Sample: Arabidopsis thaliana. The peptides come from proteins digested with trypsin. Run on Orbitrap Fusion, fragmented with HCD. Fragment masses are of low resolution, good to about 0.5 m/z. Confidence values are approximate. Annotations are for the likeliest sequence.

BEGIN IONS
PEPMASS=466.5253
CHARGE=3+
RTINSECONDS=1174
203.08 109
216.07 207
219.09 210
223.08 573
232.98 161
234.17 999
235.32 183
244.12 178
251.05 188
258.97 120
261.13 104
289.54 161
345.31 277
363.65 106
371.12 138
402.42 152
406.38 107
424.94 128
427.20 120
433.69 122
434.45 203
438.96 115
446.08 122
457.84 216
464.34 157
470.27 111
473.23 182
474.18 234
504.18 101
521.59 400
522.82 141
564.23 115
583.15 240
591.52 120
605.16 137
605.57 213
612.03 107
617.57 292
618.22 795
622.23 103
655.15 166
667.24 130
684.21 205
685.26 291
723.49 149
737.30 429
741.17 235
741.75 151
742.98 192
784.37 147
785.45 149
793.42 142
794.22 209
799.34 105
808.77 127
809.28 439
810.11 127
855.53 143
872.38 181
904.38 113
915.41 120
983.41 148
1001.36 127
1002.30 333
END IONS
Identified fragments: 234.17 [y2] | 622.23 [y5] | 737.30 [y6] | 473.23 [y8(2+)] | 618.22 [y11(2+)] | 251.05 [b2] | 904.38 [b8] | 223.08 [a2]
Possible sequences: {"YSSDHADQMESK": "99%"}
Mods: none
Elemental formula: C56H84N16O24S
Intensity explained: 26%
Bonds covered: 7 of 11
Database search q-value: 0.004
Observed mass: 1396.554 Da